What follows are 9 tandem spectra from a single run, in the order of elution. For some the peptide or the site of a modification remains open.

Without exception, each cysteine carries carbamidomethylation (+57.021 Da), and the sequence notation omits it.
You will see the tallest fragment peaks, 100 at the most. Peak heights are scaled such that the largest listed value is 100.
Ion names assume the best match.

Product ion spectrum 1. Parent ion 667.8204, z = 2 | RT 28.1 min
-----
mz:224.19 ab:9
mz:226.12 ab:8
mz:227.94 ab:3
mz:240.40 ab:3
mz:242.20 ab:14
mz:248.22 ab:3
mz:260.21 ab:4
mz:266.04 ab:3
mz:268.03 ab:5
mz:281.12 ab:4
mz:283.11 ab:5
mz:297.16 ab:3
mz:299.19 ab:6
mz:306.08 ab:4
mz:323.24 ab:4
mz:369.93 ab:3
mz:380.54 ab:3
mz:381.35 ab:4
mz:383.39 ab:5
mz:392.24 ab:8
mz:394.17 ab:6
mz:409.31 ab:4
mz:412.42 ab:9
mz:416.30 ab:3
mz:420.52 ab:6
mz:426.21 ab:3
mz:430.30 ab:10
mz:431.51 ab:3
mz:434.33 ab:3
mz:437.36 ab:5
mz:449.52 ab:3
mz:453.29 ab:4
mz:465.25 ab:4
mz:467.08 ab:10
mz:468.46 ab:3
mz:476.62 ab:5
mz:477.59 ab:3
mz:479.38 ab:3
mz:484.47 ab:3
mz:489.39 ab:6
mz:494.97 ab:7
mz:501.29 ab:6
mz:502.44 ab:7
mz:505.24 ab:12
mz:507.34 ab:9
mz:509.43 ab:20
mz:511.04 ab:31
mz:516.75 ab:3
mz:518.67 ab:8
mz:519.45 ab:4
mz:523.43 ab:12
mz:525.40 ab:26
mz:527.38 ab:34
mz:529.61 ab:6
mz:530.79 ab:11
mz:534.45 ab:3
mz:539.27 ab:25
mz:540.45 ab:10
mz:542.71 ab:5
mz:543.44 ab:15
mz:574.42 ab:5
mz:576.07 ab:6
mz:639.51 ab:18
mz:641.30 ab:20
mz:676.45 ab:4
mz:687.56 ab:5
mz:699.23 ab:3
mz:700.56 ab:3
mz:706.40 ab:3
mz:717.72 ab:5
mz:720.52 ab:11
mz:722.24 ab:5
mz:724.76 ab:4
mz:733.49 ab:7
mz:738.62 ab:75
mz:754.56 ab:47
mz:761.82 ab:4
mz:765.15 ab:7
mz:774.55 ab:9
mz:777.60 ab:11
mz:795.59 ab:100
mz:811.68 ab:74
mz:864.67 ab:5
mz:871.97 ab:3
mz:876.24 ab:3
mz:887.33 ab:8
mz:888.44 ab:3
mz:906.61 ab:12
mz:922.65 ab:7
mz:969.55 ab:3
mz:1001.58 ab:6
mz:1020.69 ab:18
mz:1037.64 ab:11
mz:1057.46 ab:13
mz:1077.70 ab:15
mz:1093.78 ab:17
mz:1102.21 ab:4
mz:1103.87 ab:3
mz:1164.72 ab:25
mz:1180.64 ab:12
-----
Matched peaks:
795.59,y9
738.62,y8
527.38,y5
511.04,y11++
1164.72,y13
509.43,y5-H2O
639.51,y14++
1020.69,y11
1077.70,y12
242.20,y2-H2O
906.61,y10-NH3
523.43,b6-NH3
720.52,y8-H2O
430.30,y4
412.42,b5
733.49,b9-H2O
1001.58,b12-NH3
676.45,b8-H2O
Best hit: GP[+15.9949]SGPQGPGGPP[+15.9949]GP[+15.9949]K - moderate, 65%; or GPSGP[+15.9949]QGPGGPP[+15.9949]GP[+15.9949]K - very low, 5%; or none of these - very low, 30%
Too few site-determining ions to place the modification firmly.

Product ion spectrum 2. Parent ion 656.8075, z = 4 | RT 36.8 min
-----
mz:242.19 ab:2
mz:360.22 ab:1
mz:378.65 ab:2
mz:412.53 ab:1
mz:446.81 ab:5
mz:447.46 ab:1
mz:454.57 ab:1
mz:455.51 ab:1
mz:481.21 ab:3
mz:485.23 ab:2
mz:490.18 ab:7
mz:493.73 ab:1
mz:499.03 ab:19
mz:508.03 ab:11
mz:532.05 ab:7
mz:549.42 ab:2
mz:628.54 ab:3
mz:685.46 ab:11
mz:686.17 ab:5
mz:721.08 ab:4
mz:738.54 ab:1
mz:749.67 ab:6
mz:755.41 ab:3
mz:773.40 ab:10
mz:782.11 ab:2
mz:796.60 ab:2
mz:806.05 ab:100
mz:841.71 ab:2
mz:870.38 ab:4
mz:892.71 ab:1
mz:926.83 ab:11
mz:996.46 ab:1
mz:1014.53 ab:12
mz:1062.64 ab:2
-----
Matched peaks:
806.05,y18++
499.03,b11-H2O++
1014.53,b11
508.03,b11++
926.83,y21++
773.40,b8
749.67,y17++
686.17,b7
446.81,y10++
721.08,y16++
870.38,y20++
755.41,b8-H2O
481.21,y16+++
628.54,b14++
1062.64,y12
Best hit: GDRGENGSP[+15.9949]GAP[+15.9949]GAP[+15.9949]GHP[+15.9949]GPP[+15.9949]GPVGPAGK - very low, 30%; or none of these - moderate, 70%

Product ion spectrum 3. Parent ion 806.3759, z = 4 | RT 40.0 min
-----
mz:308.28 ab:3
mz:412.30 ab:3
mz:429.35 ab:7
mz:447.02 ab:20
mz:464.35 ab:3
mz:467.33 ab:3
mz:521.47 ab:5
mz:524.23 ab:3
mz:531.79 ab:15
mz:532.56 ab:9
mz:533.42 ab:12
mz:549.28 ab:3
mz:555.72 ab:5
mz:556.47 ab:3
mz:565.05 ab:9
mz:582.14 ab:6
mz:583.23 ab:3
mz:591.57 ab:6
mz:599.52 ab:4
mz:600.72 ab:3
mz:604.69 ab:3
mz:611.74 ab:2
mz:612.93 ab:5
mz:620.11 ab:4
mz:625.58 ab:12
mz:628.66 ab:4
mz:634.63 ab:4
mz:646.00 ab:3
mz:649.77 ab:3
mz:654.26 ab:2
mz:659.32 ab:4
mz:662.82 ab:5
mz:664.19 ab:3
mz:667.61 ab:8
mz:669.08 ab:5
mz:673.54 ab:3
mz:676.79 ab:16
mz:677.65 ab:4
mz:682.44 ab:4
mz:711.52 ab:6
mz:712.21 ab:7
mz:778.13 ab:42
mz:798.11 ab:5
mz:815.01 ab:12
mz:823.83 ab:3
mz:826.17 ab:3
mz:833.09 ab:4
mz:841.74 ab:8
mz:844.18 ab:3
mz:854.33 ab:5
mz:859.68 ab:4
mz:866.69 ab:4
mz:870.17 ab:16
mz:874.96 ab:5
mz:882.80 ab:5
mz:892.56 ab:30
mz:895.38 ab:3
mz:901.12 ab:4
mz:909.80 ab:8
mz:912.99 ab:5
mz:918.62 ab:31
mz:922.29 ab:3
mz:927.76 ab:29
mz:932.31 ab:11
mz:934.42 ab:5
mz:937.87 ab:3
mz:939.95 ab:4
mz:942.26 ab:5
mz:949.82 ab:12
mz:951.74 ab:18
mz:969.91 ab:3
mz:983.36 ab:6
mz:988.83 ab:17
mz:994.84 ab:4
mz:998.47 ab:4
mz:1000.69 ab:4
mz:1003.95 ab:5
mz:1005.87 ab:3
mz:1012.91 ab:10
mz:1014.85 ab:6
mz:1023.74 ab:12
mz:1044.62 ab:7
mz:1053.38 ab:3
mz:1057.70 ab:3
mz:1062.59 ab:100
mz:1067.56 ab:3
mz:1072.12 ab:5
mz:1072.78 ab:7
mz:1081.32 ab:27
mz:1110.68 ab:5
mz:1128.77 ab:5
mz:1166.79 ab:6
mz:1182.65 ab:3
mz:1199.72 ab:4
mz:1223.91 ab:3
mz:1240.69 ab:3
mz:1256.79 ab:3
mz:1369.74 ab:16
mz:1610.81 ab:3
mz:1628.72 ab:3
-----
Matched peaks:
1062.59,y12
778.13,b26+++
918.62,y21++
892.56,y10
927.76,b21++
1081.32,b24++
447.02,y10++
988.83,y33+++
1369.74,y15
870.17,y29+++
531.79,y12++
625.58,y7
815.01,b18++
1012.91,b23++
1044.62,y12-H2O
429.35,y5
798.11,y18++
682.44,y8
1199.72,y13
1256.79,y14
1182.65,y13-NH3
1628.72,b18
Best hit: DGSP[+15.9949]GGKGDRGENGSP[+15.9949]GAPGAP[+15.9949]GHP[+15.9949]GPP[+15.9949]GPVGPAGK - moderate, 65%; or none of these - very low, 35%

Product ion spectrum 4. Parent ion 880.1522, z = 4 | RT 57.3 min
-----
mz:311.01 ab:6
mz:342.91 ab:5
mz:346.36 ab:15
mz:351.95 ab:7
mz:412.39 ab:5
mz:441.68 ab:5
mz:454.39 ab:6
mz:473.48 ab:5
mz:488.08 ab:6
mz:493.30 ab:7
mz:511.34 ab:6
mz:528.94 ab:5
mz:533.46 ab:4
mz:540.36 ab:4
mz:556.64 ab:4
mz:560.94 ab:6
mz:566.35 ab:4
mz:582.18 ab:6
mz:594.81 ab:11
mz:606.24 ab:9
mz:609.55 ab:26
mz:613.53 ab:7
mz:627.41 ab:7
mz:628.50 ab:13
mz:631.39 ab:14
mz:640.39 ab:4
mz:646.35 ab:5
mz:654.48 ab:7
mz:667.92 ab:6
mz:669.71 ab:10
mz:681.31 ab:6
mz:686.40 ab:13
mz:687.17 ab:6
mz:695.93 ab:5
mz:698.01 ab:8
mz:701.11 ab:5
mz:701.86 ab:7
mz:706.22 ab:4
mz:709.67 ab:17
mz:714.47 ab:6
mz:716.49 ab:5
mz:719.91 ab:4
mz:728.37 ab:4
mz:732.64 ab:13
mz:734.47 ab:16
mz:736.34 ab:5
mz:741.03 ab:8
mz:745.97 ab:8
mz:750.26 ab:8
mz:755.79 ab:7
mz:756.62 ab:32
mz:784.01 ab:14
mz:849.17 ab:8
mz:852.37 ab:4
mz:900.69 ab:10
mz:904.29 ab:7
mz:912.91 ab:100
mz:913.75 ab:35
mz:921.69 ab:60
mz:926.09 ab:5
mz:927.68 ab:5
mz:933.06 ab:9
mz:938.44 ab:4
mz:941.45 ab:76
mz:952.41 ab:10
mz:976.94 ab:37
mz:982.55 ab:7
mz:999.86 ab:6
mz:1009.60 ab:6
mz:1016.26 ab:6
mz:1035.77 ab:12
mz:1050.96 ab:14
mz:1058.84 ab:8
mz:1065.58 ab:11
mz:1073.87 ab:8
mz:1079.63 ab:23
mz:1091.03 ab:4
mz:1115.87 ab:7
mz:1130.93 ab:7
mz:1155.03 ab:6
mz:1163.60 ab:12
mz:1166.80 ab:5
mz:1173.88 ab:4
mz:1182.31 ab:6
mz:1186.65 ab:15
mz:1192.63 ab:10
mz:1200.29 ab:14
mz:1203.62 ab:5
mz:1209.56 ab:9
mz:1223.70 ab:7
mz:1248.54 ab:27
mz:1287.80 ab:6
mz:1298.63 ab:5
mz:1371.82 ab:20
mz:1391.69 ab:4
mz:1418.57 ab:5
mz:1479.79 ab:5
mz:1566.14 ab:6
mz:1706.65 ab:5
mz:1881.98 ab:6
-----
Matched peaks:
912.91,y20++
941.45,y21++
921.69,y31+++
976.94,y22++
756.62,b8
1248.54,y28++
1371.82,y15
1186.65,y13
346.36,y4
1050.96,y23++
631.39,y7
686.40,y15++
1035.77,y34+++
952.41,b21++
627.41,b7
1881.98,y21
473.48,y10++
1166.80,b26++
927.68,y10-H2O
Best hit: GAP[+15.9949]GDRGEP[+15.9949]GPP[+15.9949]GPAGFAGPP[+15.9949]GADGQP[+15.9949]GAKGEP[+15.9949]GDAGAK - low, 55%; or GAP[+15.9949]GDRGEP[+15.9949]GPPGP[+15.9949]AGFAGPP[+15.9949]GADGQP[+15.9949]GAKGEP[+15.9949]GDAGAK - very low, 5%; or GAP[+15.9949]GDRGEP[+15.9949]GPP[+15.9949]GPAGFAGP[+15.9949]PGADGQP[+15.9949]GAKGEP[+15.9949]GDAGAK - very low, 5%; or none of these - very low, 35%
Too few site-determining ions to place the modification firmly.

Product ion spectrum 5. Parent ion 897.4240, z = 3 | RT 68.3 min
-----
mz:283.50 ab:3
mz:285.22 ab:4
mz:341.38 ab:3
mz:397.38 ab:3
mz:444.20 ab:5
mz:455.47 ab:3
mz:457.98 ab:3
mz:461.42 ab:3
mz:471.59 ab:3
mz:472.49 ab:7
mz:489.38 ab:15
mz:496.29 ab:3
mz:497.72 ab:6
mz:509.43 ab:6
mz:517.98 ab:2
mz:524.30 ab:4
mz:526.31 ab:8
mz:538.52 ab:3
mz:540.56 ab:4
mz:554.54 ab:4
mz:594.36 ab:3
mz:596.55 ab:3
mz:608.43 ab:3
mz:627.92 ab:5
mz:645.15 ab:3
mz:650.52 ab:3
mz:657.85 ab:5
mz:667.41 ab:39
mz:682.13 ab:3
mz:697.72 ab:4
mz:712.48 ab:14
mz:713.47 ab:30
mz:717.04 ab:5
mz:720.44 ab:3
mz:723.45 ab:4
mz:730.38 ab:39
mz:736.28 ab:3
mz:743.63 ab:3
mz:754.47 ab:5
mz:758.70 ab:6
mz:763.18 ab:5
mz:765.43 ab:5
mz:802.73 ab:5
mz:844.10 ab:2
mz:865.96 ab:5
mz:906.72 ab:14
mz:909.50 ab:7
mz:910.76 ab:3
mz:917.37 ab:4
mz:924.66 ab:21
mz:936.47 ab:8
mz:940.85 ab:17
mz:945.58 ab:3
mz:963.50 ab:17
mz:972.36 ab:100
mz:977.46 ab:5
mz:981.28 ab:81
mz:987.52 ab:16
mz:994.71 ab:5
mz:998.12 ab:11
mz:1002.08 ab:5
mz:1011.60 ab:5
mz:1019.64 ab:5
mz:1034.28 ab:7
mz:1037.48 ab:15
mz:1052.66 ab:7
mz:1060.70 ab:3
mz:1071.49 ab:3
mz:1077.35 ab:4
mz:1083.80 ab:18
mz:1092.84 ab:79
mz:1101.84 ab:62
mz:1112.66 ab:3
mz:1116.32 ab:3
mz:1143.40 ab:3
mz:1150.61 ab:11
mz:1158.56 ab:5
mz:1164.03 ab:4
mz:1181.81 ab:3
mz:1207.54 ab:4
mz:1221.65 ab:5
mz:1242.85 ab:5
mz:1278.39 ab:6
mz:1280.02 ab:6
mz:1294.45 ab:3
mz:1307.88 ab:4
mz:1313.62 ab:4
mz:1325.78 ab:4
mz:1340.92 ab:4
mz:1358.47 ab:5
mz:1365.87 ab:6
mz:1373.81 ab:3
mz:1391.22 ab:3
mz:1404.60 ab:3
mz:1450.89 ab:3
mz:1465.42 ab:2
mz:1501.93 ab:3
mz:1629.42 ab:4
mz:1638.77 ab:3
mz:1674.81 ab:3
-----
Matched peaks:
972.36,y22-H2O++
981.28,y22++
1092.84,y25-H2O++
1101.84,y25++
667.41,y7
730.38,b8
713.47,b8-NH3
924.66,y10 or y21++
940.85,b21++
987.52,b11
489.38,b5
712.48,b8-H2O
906.72,y10-H2O
1052.66,y12
1365.87,y15
754.47,y8
554.54,y6
1325.78,b15
1638.77,b18
Best hit: GFP[+15.9949]GNP[+15.9949]GAP[+15.9949]GSP[+15.9949]GPAGQQGAIGSP[+15.9949]GPAGPR - very low, 35%; or none of these - moderate, 65%

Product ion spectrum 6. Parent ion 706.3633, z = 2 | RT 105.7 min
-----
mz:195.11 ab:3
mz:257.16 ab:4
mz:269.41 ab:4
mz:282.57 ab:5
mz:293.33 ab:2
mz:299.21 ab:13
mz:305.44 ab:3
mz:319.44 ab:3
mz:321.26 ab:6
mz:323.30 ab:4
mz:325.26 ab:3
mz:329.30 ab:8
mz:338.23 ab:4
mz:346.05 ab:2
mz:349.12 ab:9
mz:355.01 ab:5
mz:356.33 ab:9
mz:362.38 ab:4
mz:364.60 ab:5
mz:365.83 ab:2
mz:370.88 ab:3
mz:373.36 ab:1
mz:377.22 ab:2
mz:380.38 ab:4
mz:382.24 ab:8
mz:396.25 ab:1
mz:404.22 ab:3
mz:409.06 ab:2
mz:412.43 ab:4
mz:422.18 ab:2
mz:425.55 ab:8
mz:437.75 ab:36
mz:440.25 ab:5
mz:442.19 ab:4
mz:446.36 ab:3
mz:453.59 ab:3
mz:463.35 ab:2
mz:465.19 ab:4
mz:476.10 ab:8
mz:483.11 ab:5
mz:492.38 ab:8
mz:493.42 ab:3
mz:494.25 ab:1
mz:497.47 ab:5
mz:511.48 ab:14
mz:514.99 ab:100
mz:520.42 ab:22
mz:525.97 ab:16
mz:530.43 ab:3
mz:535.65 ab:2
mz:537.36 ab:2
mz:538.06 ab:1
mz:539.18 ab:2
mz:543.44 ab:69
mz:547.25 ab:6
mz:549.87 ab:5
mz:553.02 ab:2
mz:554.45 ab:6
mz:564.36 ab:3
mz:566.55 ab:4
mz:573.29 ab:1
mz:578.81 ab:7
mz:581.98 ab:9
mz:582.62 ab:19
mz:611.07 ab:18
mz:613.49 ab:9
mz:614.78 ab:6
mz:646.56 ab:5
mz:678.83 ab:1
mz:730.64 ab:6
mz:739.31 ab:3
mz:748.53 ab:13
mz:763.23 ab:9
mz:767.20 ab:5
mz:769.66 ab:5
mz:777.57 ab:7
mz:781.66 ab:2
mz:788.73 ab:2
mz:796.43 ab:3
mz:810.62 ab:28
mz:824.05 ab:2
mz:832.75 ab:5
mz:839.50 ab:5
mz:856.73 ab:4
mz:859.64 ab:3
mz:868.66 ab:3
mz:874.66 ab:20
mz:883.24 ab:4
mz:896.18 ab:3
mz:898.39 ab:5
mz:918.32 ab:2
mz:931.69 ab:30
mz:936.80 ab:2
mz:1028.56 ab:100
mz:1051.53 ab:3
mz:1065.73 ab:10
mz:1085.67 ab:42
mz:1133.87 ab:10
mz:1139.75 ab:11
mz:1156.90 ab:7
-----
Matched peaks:
514.99,y10++
1028.56,y10
543.44,y11++
1085.67,y11
437.75,y8++
931.69,y9
520.42,b7-H2O
874.66,y8
299.21,a4
748.53,b9-H2O
1065.73,b12-H2O
356.33,a5
329.30,y3
777.57,y7
646.56,y6
Best hit: GVGLGPGPMGLM[+15.9949]GPR - moderate, 65%; or none of these - very low, 35%

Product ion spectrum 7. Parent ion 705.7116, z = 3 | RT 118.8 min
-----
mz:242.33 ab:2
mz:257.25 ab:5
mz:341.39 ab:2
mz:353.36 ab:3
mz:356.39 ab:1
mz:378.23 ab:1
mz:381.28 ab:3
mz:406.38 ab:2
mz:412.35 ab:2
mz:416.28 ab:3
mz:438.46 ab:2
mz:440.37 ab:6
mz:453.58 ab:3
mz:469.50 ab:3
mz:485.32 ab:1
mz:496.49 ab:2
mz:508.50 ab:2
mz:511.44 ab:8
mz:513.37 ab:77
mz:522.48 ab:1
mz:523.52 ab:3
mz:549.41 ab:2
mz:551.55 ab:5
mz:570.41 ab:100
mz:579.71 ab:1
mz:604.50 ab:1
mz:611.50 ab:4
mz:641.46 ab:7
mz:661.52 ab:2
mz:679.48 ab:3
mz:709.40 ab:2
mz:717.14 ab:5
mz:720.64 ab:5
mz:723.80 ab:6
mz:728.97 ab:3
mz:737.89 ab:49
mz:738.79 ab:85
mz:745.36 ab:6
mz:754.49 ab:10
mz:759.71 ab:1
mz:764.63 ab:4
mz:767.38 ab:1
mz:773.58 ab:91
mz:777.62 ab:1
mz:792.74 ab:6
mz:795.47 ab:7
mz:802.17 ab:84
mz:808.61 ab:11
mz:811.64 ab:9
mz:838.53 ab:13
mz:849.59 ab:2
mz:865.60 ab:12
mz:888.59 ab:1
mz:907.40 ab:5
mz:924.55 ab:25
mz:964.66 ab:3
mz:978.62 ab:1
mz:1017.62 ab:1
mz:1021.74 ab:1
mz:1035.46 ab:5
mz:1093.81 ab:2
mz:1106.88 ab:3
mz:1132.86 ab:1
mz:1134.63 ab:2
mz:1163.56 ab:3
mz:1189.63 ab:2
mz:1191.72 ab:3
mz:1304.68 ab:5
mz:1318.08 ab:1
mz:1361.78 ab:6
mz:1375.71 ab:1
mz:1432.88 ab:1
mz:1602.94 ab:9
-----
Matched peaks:
570.41,y6
773.58,b18++
738.79,y16++
802.17,b19++
513.37,y5
737.89,b17++
924.55,b11 or y10
838.53,y19++
754.49,y8
1602.94,b19
811.64,y9
641.46,y7
795.47,b10
440.37,b5
1361.78,b16
257.25,y5++
1304.68,b15
764.63,b18-H2O++
728.97,b17-H2O++
416.28,y4
406.38,y9++
412.35,a5
Best hit: GLP[+15.9949]GVAGAVGEP[+15.9949]GPLGIAGPP[+15.9949]GAR - moderate, 70%; or none of these - very low, 30%

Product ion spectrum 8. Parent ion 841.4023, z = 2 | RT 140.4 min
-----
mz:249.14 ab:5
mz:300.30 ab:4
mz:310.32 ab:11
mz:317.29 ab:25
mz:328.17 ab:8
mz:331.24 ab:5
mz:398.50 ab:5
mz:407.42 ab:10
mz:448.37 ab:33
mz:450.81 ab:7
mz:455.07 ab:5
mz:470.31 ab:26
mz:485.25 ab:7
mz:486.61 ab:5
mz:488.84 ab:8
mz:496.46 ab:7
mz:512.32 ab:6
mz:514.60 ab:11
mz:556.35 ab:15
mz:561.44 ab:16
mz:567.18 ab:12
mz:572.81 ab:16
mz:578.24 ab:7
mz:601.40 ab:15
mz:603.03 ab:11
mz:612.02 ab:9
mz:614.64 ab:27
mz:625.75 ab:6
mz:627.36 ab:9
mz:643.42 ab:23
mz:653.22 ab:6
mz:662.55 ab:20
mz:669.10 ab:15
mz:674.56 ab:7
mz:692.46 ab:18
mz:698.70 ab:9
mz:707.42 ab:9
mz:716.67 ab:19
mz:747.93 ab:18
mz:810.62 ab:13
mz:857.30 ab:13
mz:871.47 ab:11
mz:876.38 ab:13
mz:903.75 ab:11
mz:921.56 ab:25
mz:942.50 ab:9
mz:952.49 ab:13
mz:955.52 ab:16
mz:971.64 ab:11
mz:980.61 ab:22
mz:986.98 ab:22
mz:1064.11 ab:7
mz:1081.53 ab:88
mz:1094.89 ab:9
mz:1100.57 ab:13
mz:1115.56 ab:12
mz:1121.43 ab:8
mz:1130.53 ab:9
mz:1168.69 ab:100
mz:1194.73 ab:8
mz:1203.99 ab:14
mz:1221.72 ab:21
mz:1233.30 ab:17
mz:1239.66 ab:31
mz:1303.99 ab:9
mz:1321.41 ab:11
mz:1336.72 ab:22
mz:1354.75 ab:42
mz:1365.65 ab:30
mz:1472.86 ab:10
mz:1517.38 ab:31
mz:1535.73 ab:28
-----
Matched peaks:
1168.69,y10
1081.53,y9
1354.75,y12
448.37,y4
1239.66,y11
1365.65,b12
1535.73,b14
921.56,y8
317.29,y3
692.46,y6
561.44,y5
601.40,b6
876.38,b8
310.32,b3-H2O
328.17,b3
1121.43,b10
496.46,b5-H2O
674.56,y6-H2O
Best hit: TLLN[+0.9840]ASCDNMLMGIK - very high, 99%
Mods: deamidation on N4 | Chemical formula: C69H120N18O24S3

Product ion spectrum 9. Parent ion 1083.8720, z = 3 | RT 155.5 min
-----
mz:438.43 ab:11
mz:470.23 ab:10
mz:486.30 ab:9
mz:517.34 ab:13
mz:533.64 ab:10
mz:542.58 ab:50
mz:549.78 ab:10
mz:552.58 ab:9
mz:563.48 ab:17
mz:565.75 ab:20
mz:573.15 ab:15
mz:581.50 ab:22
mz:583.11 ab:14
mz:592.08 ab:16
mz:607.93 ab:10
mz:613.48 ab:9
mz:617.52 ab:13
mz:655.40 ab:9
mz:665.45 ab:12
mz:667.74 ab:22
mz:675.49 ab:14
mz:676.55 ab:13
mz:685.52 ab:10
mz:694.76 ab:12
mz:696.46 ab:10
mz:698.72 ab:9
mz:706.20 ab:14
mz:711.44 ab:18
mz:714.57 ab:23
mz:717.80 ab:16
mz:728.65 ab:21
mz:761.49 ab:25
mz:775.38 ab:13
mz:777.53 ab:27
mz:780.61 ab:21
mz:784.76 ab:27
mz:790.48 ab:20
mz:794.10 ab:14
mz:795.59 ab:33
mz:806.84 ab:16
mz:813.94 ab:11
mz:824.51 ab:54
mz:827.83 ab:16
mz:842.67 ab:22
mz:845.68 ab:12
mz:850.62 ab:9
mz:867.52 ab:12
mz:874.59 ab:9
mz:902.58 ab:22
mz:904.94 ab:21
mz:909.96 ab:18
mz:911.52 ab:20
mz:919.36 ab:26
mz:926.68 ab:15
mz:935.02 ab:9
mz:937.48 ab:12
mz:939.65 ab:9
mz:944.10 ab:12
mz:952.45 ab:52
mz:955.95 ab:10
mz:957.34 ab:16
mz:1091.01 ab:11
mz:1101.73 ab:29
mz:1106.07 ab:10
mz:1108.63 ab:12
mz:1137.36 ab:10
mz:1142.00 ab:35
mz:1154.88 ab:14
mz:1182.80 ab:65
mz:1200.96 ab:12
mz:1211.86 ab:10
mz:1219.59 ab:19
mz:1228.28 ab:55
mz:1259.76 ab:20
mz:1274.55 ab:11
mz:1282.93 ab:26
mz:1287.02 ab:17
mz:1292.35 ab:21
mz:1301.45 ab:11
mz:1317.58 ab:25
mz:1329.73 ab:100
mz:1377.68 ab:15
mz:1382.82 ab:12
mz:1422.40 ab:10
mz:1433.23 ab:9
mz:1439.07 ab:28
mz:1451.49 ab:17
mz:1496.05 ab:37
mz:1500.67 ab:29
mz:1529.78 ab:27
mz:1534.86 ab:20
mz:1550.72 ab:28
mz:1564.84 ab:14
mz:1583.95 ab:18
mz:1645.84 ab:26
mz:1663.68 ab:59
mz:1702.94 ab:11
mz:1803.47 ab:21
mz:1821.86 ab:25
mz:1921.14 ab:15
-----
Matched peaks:
1329.73,y12
1182.80,y11
1663.68,b15
1228.28,y23++
824.51,y7-H2O
542.58,y10++
1496.05,b28++
1142.00,y21++
795.59,b7
1550.72,b14
1529.78,y14
1821.86,b17
714.57,y6
902.58,b17-H2O++
842.67,y7
1292.35,y24++
1259.76,b24-H2O++
911.52,b17++ or y8-H2O
1451.49,b13
592.08,y11++
794.10,y15++
665.45,y12++
1382.82,b26++
696.46,y6-H2O
486.30,y4
850.62,y16++
Best hit: VTYMTAQGDPEEEVIGTVM[+15.9949]VPGSQNNLLLK - high, 85%; or none of these - very low, 15%
Mods: oxidation on M19 | Chemical formula: C140H229N35O49S2

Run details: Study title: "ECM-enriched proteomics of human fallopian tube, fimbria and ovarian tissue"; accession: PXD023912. Sampled organism(s): Homo sapiens. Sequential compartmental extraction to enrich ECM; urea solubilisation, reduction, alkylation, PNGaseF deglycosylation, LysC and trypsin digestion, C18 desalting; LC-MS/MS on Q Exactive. The sample was digested using trypsin. Which instrument? Q Exactive. Fragment m/z values are accurate only to about 0.5.